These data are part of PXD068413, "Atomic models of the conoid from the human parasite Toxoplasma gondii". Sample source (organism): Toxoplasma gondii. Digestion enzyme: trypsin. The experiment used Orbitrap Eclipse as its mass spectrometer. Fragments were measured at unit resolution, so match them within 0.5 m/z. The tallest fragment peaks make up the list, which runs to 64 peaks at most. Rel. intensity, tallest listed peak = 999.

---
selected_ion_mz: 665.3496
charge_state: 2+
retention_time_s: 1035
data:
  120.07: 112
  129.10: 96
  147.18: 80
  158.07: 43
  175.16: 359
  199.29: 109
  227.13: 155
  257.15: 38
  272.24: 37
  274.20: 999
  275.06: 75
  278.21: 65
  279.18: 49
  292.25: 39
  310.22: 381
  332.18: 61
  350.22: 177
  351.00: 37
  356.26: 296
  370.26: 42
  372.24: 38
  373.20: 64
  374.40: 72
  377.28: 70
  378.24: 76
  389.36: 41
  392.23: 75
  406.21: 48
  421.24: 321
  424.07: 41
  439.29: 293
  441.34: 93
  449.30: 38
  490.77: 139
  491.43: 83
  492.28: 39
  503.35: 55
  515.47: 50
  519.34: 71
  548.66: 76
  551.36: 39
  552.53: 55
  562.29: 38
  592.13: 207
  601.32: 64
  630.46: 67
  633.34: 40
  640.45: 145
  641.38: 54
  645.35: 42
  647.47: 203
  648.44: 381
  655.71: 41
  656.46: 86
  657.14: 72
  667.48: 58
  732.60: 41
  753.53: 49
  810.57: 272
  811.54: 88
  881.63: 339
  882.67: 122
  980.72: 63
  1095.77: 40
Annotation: y1 +R at 175.16; y3 +AK at 374.40; y4 +E at 503.35; y5 +H at 640.45; y6 +L at 753.53; y6(2+) at 377.28; y7 +G at 810.57; y8 +A at 881.63; y8(2+) at 441.34; y9 +V at 980.72; y9(2+) at 490.77; y10 +D at 1095.77; y11(2+) +S at 592.13; b3 +FSD at 350.22; b4 +V at 449.30; y3-18 at 356.26; b3-18 at 332.18; a4 at 421.24; precursor-18(2+) at 656.46; y5 iso1 at 641.38; y7 iso1 at 811.54; y8 iso1 at 882.67
Top hit: FSDVAGLHEAKR
Probability correct: 0.99
Runners-up: none close
PTMs: none
Chemical formula: C58H92N18O18
Calculated mass: 1328.6837 Da
Intensity explained: 41%
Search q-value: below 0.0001
Stretches of unproven order: A10-K11